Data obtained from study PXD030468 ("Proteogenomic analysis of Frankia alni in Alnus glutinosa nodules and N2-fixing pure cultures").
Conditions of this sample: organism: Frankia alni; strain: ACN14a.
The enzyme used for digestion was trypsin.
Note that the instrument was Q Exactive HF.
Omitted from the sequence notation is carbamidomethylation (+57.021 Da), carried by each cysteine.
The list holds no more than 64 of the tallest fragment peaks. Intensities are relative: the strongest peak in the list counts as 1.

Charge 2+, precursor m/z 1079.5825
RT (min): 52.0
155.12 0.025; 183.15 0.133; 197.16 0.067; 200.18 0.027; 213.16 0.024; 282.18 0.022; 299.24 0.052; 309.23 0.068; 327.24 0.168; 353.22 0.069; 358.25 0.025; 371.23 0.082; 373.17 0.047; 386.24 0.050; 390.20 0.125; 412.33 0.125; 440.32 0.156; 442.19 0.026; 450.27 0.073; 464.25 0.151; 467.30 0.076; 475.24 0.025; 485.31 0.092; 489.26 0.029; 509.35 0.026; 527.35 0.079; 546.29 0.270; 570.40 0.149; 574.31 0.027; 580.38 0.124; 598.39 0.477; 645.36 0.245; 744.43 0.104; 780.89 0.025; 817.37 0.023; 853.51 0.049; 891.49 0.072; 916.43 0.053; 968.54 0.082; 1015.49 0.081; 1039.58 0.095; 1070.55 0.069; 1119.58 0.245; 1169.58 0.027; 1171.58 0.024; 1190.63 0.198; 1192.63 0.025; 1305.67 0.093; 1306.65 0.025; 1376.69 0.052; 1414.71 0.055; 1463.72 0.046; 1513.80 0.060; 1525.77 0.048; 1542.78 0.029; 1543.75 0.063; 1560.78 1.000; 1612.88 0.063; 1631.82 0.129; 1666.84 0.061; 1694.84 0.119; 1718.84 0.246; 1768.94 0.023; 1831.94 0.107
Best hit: KVVISAPSADAPMFVVGVNEK
Estimated probability: 0.99
Other contenders: -
Modified residues: none
Share of listed intensity explained: 79%
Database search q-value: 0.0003
Stretches of unproven order: K1-V3, P12-M13, N19-K21
Peaks accounted for:
y15+: 1560.78
b6+: 598.39
y5+: 546.29
y17+: 1718.84
y10+: 1119.58
y6+: 645.36
y11+: 1190.63
b3+: 327.24
b4+: 440.32
a6+: 570.40
y16+: 1631.82
y3+: 390.20
a4+: 412.33
b6-H2O+: 580.38
y18+: 1831.94
y7+: 744.43
b11+: 1039.58
y12+: 1305.67
int(VISA): 371.23
b10+: 968.54
b5+: 527.35
y8+: 891.49
b3-H2O+: 309.23
b16+: 1612.88
y15-NH3+: 1543.75
b15+: 1513.80
y13+: 1376.69
a3+: 299.24
b9+: 853.51
y3-NH3+: 373.17
y14+: 1463.72
y4+: 489.26
y15-H2O+: 1542.78
a2+: 200.18
int(PMFVV): 574.31
int(PSADA): 442.19
b5-H2O+: 509.35
int(PMFV): 475.24
y15++: 780.89
int(VI): 213.16
b18+: 1768.94